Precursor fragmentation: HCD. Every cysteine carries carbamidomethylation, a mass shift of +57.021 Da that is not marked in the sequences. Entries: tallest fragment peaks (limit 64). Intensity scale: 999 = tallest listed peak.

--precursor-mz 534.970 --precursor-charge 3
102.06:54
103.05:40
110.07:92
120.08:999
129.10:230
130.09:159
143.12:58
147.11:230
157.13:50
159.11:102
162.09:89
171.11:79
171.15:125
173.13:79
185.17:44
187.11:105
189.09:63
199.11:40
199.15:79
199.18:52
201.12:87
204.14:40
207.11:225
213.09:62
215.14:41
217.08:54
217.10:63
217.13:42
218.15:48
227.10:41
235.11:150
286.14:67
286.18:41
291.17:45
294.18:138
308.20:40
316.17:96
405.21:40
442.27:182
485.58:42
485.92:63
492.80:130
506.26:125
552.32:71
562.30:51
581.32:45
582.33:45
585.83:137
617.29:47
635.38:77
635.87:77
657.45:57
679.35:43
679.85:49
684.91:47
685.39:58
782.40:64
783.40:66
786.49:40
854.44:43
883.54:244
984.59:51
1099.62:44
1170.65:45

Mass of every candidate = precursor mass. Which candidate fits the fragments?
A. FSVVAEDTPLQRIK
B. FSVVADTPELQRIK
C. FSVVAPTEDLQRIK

B, that is, FSVVADTPELQRIK. Matched b and y ion counts: 7 for A, 12 for B and 7 for C.

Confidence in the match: 99%
Assignments: imm. F (120.08) | y7 (883.54) | y1 (147.11) | y1-H2O (129.10) | a2 (207.11) | y7 2+ (442.27) | y1-NH3 (130.09) | b2 (235.11) | y10 2+ (585.83) | y8 2+ (492.80) | internal VV-CO (171.15) | internal SV (187.11) | internal SV-CO (159.11) | b3-H2O (316.17) | internal VV (199.15) | internal VA (171.11) | internal VAD (286.14) | b2-H2O (217.10) | internal VA-CO (143.12) | y5 (657.45) | imm. E (102.06) | y8 (984.59) | y12 2+ (684.91) | y10 (1170.65) | y9 (1099.62) | internal SVV (286.18) | internal PE (227.10) | internal TP (199.11) | y6 (786.49)